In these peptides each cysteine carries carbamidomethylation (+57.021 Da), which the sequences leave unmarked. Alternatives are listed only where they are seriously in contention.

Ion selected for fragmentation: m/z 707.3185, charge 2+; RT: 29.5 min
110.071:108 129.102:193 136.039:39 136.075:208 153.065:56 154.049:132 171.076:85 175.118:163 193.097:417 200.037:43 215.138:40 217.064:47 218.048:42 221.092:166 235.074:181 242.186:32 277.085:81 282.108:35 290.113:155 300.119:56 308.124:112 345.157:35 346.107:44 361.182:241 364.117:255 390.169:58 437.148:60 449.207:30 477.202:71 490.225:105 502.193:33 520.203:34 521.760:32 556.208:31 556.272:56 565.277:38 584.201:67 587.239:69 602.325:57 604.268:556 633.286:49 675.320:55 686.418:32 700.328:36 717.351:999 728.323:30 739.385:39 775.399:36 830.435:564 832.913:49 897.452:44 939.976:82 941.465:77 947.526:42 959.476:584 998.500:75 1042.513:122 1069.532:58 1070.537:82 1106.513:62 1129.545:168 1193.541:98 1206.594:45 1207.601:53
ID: GYSM[+15.9949]EIINEGER (99%)
Calculated mass: 1412.6242 Da | Precursor mass error: -1.2 ppm | Bond coverage: 9 of 11 | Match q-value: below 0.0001 | Precursor neutral mass: 1412.622 Da | Residues whose order the peaks leave open: G1-Y2, G10-E11
Ions assigned: 136.075: immonium Y | 175.118: y1 | 193.097: a2 | 217.064: internal-SM[+15.9949]-H2O | 221.092: b2 | 235.074: internal-SM[+15.9949] | 277.085: internal-M[+15.9949]E | 290.113: b3-H2O | 308.124: b3 | 346.107: internal-SM[+15.9949]E-H2O | 361.182: y3 | 364.117: internal-SM[+15.9949]E | 390.169: internal-M[+15.9949]EI | 437.148: b4-H2O | 477.202: internal-SM[+15.9949]EI | 490.225: y4 | 520.203: b5-CH4SO | 556.208: a5 | 584.201: b5 | 587.239: y5-NH3 | 604.268: y5 | 633.286: b6-CH4SO | 675.320: prec-CH4SO^2 | 700.328: y6-NH3 | 717.351: y6 | 830.435: y7 | 941.465: y8-H2O | 959.476: y8 | 1042.513: y9-CH4SO | 1106.513: y9 | 1129.545: y10-CH4SO | 1193.541: y10

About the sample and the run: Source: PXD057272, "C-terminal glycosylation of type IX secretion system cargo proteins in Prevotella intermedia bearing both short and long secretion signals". The sample is from Prevotella intermedia ATCC 25611 = DSM 20706. Recorded for this sample: strain: ATCC 25611; medium: brain-heart infusion and tryptic soy broth with hemin, vitamin K and cysteine; time: 24 h growth. Proteins were subjected to digestion with trypsin. The mass spectrometer was Orbitrap Fusion Lumos.